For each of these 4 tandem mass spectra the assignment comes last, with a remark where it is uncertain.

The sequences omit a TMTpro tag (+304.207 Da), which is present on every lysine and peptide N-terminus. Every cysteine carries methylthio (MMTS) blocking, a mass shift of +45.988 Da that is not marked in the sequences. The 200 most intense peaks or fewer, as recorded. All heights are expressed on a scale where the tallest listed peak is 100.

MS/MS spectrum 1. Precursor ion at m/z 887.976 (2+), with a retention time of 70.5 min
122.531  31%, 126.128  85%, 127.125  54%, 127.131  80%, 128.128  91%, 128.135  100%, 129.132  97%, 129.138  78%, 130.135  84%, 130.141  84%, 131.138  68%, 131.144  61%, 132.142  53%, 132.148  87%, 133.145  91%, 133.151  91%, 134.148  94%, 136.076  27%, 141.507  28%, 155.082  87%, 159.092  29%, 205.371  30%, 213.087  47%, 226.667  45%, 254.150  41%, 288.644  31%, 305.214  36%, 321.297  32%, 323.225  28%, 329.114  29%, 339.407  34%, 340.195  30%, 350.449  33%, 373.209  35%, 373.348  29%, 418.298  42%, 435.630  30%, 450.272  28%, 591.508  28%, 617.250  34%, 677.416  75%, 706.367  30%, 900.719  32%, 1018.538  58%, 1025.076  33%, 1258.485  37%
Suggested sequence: TLGTPDEVVWPGVT
Chance of being right: 0.60
Explained peaks:
- reporter ion, 126.128
- reporter ion, 127.125
- reporter ion, 127.131
- reporter ion, 128.128
- reporter ion, 128.135
- reporter ion, 129.132
- reporter ion, 129.138
- reporter ion, 130.135
- reporter ion, 130.141
- reporter ion, 131.138
- reporter ion, 131.144
- reporter ion, 132.142
- reporter ion, 132.148
- reporter ion, 133.145
- reporter ion, 133.151
- reporter ion, 134.148
- Imm-W, 159.092
- cleaved tag, 305.214
- y4, 373.209
- b4, 677.416
- b7, 1018.538

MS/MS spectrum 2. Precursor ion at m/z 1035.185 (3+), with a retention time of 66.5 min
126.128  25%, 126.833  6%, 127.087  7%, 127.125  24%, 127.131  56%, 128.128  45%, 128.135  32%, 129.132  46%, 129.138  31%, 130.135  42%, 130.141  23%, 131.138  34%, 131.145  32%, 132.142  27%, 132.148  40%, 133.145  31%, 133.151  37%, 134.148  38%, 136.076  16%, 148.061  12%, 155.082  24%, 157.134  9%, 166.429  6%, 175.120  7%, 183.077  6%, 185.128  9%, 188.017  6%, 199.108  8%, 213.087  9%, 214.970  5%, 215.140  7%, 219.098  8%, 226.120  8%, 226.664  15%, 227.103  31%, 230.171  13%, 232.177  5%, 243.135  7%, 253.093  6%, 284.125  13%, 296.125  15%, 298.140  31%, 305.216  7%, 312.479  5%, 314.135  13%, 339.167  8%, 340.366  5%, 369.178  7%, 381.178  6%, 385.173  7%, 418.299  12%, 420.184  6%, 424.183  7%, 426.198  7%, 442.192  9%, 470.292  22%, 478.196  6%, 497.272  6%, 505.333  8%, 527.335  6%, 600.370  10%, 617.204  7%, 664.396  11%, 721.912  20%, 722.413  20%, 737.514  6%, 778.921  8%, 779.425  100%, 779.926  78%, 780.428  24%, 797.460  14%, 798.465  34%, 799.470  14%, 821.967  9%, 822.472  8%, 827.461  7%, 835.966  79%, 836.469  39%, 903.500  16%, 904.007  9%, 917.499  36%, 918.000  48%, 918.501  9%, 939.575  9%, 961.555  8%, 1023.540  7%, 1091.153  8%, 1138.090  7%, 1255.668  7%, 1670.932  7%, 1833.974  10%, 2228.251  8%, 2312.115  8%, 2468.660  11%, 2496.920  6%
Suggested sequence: KSDLFQDDLYPDTAGPEAALEAE
Chance of being right: 0.99
Explained intensity: 74%
Explained peaks:
- reporter ion, 126.128
- reporter ion, 127.125
- reporter ion, 127.131
- reporter ion, 128.128
- reporter ion, 128.135
- reporter ion, 129.132
- reporter ion, 129.138
- reporter ion, 130.135
- reporter ion, 130.141
- reporter ion, 131.138
- reporter ion, 131.145
- reporter ion, 132.142
- reporter ion, 132.148
- reporter ion, 133.145
- reporter ion, 133.151
- reporter ion, 134.148
- Imm-Y, 136.076
- y1, 148.061
- y2, 219.098
- internal AGP, 226.120
- internal GPE, 284.125
- internal PDT-H2O, 296.125
- internal PEA, 298.140
- cleaved tag, 305.216
- internal PDT, 314.135
- internal PEAA, 369.178
- internal PDTA, 385.173
- internal PDTAG, 442.192
- b3++, 470.292
- b5++, 600.370
- b6++, 664.396
- b7++, 721.912
- b7++ isotope, 722.413
- b1, 737.514
- b8++, 779.425
- b8++ isotope, 779.926
- b8++ 2nd isotope, 780.428
- b9-NH3++, 827.461
- b9++, 835.966
- b9++ isotope, 836.469
- b10++, 917.499
- b10++ isotope, 918.000
- b10++ 2nd isotope, 918.501
- b3, 939.575
- b12++, 1023.540
- b15++, 1138.090
- b9, 1670.932
- b10, 1833.974

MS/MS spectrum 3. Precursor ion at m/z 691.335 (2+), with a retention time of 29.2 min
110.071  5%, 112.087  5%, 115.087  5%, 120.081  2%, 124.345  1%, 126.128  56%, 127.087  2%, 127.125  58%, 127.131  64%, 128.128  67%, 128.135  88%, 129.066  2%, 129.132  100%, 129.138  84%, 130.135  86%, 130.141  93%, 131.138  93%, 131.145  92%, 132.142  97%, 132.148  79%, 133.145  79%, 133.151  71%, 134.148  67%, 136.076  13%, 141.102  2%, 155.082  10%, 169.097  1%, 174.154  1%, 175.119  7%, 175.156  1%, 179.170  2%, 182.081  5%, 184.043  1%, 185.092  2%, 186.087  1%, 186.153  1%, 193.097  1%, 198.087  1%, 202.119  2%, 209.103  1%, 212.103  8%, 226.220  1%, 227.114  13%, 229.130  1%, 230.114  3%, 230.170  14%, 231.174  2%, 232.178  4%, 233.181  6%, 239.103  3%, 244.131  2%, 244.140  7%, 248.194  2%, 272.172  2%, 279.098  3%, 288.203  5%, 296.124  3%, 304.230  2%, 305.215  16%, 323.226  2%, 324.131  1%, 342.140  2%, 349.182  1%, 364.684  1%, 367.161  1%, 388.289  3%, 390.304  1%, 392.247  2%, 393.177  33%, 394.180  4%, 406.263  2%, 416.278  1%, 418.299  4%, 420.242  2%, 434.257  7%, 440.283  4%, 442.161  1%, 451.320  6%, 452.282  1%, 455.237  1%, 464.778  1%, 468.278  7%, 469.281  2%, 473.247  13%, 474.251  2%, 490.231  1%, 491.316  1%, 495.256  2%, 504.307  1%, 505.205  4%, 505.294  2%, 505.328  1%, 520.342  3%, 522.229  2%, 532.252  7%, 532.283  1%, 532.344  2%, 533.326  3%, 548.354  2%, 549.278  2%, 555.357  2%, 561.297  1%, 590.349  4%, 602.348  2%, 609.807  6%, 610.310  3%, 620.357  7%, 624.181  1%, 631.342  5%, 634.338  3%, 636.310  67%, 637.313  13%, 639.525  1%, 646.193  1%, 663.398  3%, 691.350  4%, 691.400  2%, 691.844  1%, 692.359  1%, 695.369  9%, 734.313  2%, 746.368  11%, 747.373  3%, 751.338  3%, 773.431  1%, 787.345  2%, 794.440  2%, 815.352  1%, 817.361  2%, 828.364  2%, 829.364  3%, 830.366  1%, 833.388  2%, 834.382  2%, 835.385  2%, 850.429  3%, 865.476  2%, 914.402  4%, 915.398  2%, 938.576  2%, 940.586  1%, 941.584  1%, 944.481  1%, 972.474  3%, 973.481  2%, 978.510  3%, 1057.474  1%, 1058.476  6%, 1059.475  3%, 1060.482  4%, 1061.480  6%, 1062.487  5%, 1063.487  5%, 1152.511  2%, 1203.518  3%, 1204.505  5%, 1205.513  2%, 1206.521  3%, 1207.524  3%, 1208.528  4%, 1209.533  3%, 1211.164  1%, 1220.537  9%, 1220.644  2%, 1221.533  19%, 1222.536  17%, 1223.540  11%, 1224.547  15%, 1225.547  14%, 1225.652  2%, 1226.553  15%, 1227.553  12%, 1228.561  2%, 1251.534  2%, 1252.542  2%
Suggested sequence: YYDSRPGGY
Chance of being right: 0.99
Explained intensity: 77%
Explained peaks:
- Imm-R-NH3, 112.087
- reporter ion, 126.128
- reporter ion, 127.125
- reporter ion, 127.131
- reporter ion, 128.128
- reporter ion, 128.135
- reporter ion, 129.132
- reporter ion, 129.138
- reporter ion, 130.135
- reporter ion, 130.141
- reporter ion, 131.138
- reporter ion, 131.145
- reporter ion, 132.142
- reporter ion, 132.148
- reporter ion, 133.145
- reporter ion, 133.151
- reporter ion, 134.148
- Imm-Y, 136.076
- y1, 182.081
- internal PGG, 212.103
- y2, 239.103
- y3, 296.124
- cleaved tag, 305.215
- y4, 393.177
- y4 isotope, 394.180
- a1, 440.283
- b1, 468.278
- b1 isotope, 469.281
- b5++, 495.256
- internal YDSR, 522.229
- y5-NH3, 532.252
- y5, 549.278
- b2, 631.342
- y6, 636.310
- y6 isotope, 637.313
- y7-NH3, 734.313
- b3, 746.368
- b3 isotope, 747.373
- y7, 751.338
- y8, 914.402
- y8 isotope, 915.398
- b5-NH3, 972.474
- b5-NH3 isotope, 973.481

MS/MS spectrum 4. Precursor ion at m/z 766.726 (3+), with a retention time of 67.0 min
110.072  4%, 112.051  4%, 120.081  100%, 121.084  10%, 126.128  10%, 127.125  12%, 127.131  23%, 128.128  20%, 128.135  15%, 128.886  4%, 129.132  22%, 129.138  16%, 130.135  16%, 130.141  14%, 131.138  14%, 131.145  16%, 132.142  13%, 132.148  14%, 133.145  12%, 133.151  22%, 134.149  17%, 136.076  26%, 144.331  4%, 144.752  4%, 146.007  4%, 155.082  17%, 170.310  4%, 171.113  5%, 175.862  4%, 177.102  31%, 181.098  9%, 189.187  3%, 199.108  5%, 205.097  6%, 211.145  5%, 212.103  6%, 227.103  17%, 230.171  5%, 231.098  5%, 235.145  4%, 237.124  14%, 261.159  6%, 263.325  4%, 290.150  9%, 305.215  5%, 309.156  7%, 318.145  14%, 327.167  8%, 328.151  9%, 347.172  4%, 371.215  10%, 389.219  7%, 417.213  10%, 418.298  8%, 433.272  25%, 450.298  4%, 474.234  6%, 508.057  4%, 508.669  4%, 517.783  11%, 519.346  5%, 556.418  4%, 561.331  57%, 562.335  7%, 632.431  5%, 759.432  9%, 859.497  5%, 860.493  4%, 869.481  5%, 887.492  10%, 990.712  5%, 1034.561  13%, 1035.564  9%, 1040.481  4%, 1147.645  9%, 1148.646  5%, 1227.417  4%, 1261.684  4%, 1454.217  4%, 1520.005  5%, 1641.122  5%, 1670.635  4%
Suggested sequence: QQPTQFINPETPGYVGFA
Chance of being right: 0.90
Explained intensity: 83%
Explained peaks:
- Imm-F, 120.081
- Imm-F isotope, 121.084
- reporter ion, 126.128
- reporter ion, 127.125
- reporter ion, 127.131
- reporter ion, 128.128
- reporter ion, 128.135
- reporter ion, 129.132
- reporter ion, 129.138
- reporter ion, 130.135
- reporter ion, 130.141
- reporter ion, 131.138
- reporter ion, 131.145
- reporter ion, 132.142
- reporter ion, 132.148
- reporter ion, 133.145
- reporter ion, 133.151
- reporter ion, 134.149
- Imm-Y, 136.076
- internal PG, 155.082
- internal PT-CO, 171.113
- internal GF-CO, 177.102
- internal PT-H2O, 181.098
- internal PT, 199.108
- internal GF, 205.097
- internal NP, 212.103
- internal PE, 227.103
- internal ET, 231.098
- y2, 237.124
- internal FI, 261.159
- cleaved tag, 305.215
- internal QPT-H2O, 309.156
- internal PGY, 318.145
- internal QPT, 327.167
- internal PET, 328.151
- internal QFI, 389.219
- internal PGYV, 417.213
- b1, 433.272
- internal PTQF, 474.234
- b2, 561.331
- b2 isotope, 562.335
- b4, 759.432
- a5, 859.497
- a5 isotope, 860.493
- b5-H2O, 869.481
- b5, 887.492
- b6, 1034.561
- b6 isotope, 1035.564
- b7, 1147.645
- b7 isotope, 1148.646
- b8, 1261.684

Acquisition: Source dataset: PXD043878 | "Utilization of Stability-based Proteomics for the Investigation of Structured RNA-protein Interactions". The sample analysed here came from Homo sapiens. The sample: strain: LNCaP; material: nuclear lysate. Enzyme: trypsin. MS instrument: Orbitrap Exploris 480 | fragmentation: HCD.